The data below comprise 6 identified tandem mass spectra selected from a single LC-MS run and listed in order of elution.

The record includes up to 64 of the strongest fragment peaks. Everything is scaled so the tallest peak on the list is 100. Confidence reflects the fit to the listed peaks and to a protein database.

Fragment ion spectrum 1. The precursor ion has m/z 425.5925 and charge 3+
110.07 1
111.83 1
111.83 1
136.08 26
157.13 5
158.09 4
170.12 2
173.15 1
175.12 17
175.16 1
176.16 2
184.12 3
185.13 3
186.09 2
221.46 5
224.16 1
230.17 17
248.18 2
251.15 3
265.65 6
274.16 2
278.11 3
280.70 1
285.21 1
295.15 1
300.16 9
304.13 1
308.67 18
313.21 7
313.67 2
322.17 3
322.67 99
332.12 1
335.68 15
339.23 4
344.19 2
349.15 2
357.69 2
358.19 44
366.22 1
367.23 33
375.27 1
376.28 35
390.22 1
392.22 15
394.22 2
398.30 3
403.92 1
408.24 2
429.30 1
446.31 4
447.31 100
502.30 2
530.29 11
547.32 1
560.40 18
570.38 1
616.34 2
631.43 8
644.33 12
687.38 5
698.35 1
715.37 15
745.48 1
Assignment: (tmt)-HYNALAK(tmt) - 0.99
Fragment ions:
ion	m/z
y2	447.31
b3^2+	322.67
b4^2+	358.19
y1	376.28
b1	367.23
imm. Y	136.08
y3	560.40
cleaved tag	230.17
b4	715.37
b3	644.33
b2	530.29
y4	631.43
b2^2+	265.65
AL-CO internal	157.13
a4	687.38
a1	339.23
NA-CO internal	158.09
YN internal	278.11
b1^2+	184.12
AL internal	185.13
b3-H2O^2+	313.67
YNA internal	349.15
a2	502.30
a3	616.34
NA internal	186.09
y2^2+	224.16
b4-NH3	698.35
imm. H	110.07
y5	745.48
y2-H2O	429.30
y3^2+	280.70

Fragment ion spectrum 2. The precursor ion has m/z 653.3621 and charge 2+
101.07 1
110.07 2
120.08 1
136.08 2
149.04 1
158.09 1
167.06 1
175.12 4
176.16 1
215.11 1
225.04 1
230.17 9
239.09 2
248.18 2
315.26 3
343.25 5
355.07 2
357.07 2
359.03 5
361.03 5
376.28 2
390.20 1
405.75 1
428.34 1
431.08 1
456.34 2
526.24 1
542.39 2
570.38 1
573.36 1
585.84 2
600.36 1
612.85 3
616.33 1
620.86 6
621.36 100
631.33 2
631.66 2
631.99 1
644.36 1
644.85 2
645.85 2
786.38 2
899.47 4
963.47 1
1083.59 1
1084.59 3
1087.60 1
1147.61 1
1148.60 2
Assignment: (tmt)-IINM(ox)ASQAGR - 0.90
Fragment ions:
ion	m/z
prec-CH4SO^2+	621.36
cleaved tag	230.17
b1	343.25
y1	175.12
y9-CH4SO	899.47
a1	315.26
a3	542.39
b2	456.34
y8-CH4SO	786.38
y1-NH3	158.09
b3	570.38
y2-NH3	215.11
y9	963.47
prec-H2O^2+	644.36
imm. Q	101.07
a2	428.34

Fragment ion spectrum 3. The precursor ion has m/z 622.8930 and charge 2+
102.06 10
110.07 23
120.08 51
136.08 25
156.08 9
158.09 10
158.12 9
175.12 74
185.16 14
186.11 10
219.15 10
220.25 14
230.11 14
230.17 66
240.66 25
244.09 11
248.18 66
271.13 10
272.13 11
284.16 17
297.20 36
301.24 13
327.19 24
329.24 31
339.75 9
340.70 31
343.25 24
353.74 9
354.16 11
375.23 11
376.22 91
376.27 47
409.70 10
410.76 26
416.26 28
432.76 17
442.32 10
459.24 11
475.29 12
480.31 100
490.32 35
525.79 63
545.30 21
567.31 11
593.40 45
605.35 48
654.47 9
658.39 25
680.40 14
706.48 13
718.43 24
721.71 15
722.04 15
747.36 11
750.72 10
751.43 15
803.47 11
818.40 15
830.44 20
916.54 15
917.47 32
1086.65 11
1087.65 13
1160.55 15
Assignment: (tmt)-VIVISESIR - 0.90
Fragment ions:
ion	m/z
y1	175.12
cleaved tag	230.17
b1	329.24
y8	916.54
a1	301.24
y3	375.23
y7	803.47
y1-NH3	158.09
b2	442.32
imm. E	102.06
b4	654.47
Looks chimeric with: (tmt)-IHLLNESGDLEGALR (3+), giving y4 416.26, b2 480.31, y5 545.30, b3 593.40, y6 658.39, b4 706.48, y8 830.44, y9 917.47, y11 1160.55

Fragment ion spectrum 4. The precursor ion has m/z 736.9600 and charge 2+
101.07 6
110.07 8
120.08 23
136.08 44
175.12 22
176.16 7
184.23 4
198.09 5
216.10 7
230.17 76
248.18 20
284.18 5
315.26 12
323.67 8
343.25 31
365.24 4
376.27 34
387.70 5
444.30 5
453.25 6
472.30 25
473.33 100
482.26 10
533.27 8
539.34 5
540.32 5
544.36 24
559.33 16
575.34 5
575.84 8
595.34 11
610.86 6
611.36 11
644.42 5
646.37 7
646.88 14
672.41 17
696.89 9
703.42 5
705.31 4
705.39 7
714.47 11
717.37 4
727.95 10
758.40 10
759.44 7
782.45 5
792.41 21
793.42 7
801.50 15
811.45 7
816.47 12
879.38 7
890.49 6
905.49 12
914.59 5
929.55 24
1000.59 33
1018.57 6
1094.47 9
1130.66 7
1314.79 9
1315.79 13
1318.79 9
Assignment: (tmt)-LESLSGLAPK(tmt) - 0.99
Fragment ions:
ion	m/z
y2	473.33
cleaved tag	230.17
y1	376.27
b8	1000.59
b1	343.25
b2	472.30
y3	544.36
b7	929.55
b4	672.41
b3	559.33
y6	801.50
b6	816.47
a1	315.26
y5	714.47
prec-H2O^2+	727.95
y9	1130.66
b5	759.44
a4	644.42
a2	444.30
y7	914.59
Looks chimeric with: (tmt)-ADFTQILVNTSSGDTQER (3+), giving y1 175.12, y4 533.27, y6 705.31, b5 792.41, y8 879.38, b6 905.49, b7 1018.57, y10 1094.47

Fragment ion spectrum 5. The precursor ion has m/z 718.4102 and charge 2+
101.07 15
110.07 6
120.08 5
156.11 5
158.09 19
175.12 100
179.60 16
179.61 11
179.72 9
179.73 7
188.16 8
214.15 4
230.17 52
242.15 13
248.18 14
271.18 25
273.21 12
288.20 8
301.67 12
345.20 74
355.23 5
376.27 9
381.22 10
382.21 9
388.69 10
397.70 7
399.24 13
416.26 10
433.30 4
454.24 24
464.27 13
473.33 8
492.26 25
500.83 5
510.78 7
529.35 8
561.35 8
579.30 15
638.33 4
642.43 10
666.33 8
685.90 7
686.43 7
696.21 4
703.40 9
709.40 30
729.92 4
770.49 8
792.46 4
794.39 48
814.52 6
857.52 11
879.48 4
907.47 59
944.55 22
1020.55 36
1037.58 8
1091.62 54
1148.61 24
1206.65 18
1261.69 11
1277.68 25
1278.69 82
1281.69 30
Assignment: (tmt)-DFSSQLLQIR - 0.99
Fragment ions:
ion	m/z
y1	175.12
b1	345.20
b6	907.47
y9	1091.62
cleaved tag	230.17
b5	794.39
b7	1020.55
prec-H2O^2+	709.40
y2-NH3	271.18
b2	492.26
b8	1148.61
y8	944.55
y1-NH3	158.09
imm. Q	101.07
b3	579.30
y3-NH3	399.24
a2	464.27
QL internal	242.15
y7	857.52
b9	1261.69
y5	642.43
y3	416.26
b4	666.33
y2	288.20
y4	529.35
y6	770.49
QLL internal	355.23
imm. F	120.08
a6	879.48
a4	638.33
QL-CO internal	214.15

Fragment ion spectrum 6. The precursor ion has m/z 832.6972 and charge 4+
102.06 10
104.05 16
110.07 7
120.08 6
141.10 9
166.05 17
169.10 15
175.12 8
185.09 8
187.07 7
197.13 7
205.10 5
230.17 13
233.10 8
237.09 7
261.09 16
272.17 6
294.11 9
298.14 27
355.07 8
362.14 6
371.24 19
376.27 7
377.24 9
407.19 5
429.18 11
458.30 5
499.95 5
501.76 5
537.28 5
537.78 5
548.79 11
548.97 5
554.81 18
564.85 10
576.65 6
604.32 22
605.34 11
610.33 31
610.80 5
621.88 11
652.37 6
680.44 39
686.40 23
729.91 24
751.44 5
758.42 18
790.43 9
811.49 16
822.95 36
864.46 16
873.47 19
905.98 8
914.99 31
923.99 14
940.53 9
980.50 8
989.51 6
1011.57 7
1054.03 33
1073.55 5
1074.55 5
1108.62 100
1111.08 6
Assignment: (tmt)-K(tmt)VEEALNESGETTMEIPAEMPVLPVR - 0.99
Fragment ions:
ion	m/z
y10	1108.62
y6	680.44
b11^2+	822.95
b15^2+	1054.03
b13-H2O^2+	914.99
PAE internal	298.14
b9^2+	729.91
b8^2+	686.40
y3	371.24
b12^2+	873.47
b10^2+	758.42
y10^2+	554.81
imm. M	104.05
ME internal	261.09
y7	811.49
b12-H2O^2+	864.46
PA internal	169.10
b13^2+	923.99
cleaved tag	230.17
b7^2+	621.88
PAEM internal	429.18
imm. E	102.06
b6^2+	564.85
y8	940.53
PA-CO internal	141.10
b14-H2O^2+	980.50
y1	175.12
TM internal	233.10
GE internal	187.07
y9	1011.57
PV internal	197.13
TME internal	362.14
b14^2+	989.51
TM-CO internal	205.10

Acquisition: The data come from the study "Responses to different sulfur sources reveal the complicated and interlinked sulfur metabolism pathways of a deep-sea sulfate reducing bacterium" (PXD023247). Species sampled: Oceanidesulfovibrio marinus. Cleaved with trypsin. Instrument: Q Exactive Plus (fragmentation by HCD).